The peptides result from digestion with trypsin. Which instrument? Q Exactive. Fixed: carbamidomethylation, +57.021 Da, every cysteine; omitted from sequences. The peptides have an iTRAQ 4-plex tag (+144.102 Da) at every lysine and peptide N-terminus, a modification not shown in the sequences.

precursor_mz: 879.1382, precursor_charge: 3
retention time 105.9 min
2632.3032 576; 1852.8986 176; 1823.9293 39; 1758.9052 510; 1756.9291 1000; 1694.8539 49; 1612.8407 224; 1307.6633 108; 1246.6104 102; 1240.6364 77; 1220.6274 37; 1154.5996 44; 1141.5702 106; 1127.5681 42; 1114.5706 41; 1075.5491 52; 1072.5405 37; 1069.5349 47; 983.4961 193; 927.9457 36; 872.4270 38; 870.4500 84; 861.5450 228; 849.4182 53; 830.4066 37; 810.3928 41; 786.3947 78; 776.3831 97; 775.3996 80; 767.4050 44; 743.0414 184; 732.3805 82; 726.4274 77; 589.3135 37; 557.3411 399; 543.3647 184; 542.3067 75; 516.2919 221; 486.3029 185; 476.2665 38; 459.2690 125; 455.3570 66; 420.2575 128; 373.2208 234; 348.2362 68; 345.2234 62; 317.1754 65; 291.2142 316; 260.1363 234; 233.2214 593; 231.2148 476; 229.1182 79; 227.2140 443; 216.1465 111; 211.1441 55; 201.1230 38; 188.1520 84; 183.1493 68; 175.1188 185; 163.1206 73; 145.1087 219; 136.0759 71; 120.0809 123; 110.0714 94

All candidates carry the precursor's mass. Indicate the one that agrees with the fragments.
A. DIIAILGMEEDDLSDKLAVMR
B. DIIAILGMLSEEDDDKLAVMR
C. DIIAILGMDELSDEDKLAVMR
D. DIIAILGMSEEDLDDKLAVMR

Answer: C
Count of matched b and y ions: 10 for A, 11 for B, 13 for C and 10 for D.

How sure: 0.99
Ions assigned: y1 = 175.1188, y4 = 476.2665, y6 = 861.5450, y9 = 1220.6274, y10 = 1307.6633, y12²⁺ = 775.3996, y15 = 1852.8986, y16²⁺ = 983.4961, y18²⁺ = 1075.5491, b1 = 260.1363, b2 = 373.2208, b3 = 486.3029, b4 = 557.3411, a2 = 345.2234, tag ion = 145.1087